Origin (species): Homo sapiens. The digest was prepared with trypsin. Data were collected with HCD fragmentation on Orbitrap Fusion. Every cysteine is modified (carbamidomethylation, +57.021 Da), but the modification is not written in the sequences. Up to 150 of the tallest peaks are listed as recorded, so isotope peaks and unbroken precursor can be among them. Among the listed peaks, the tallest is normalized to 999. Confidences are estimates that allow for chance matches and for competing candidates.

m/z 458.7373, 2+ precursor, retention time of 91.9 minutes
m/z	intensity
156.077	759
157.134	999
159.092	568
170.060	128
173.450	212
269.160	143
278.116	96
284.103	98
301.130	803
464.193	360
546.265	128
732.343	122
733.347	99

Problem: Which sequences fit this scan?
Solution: AIWNYIH
Probability correct: 99%

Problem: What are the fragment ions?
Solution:
156.077	y1
157.134	a2
159.092	imm W
269.160	y2
301.130	internal-WN
464.193	internal-WNY
546.265	y4
732.343	y5
733.347	y5 isotope

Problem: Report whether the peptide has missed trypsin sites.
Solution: The peptide contains none.